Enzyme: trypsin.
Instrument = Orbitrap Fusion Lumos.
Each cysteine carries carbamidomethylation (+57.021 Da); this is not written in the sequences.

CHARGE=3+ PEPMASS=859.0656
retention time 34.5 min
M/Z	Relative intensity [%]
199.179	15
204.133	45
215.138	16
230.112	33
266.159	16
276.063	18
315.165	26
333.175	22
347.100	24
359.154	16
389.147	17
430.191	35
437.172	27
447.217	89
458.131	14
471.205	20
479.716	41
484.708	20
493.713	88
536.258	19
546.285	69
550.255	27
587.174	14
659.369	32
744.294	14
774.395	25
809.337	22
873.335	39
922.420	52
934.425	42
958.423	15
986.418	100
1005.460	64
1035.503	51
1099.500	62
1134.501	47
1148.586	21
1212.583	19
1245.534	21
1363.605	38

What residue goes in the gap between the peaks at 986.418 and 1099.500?
A gap of 113.082 fits leucine or isoleucine (L/I), residue mass 113.084.

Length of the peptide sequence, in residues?
22 amino acid residues.

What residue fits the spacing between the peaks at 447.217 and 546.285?
The residue matching the gap of 99.068 is valine (V), residue mass 99.068.

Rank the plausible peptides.
  HKM[Oxidation]DSEELIITQEACDIVNEGK, 99%

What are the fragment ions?
* 204.133 = y2
* 215.138 = int(IT)
* 230.112 = int(TQ)
* 266.159 = b2
* 276.063 = int(CD)
* 315.165 = y3-H2O
* 333.175 = y3
* 347.100 = int(ACD)
* 359.154 = int(TQE)
* 389.147 = int(CDI)
* 430.191 = y4-NH3
* 437.172 = b7++
* 447.217 = y4
* 484.708 = b8-H2O++
* 493.713 = b8++
* 546.285 = y5
* 550.255 = b9++
* 659.369 = y6
* 744.294 = b6
* 774.395 = y7
* 809.337 = b7-CH4SO
* 873.335 = b7
* 922.420 = b8-CH4SO
* 934.425 = y8
* 958.423 = a8
* 986.418 = b8
* 1005.460 = y9
* 1035.503 = b9-CH4SO
* 1099.500 = b9
* 1134.501 = y10
* 1148.586 = b10-CH4SO
* 1212.583 = b10
* 1245.534 = y11-NH3
* 1363.605 = y12

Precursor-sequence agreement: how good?
Calculated m/z 859.0720 implies an error of -7.4 ppm.

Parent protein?
S-adenosylmethionine:tRNA ribosyltransferase-isomerase (queA, A5FMM5), residues 230 to 251.

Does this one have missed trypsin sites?
The enzyme failed to cut after K2, giving a count of 1.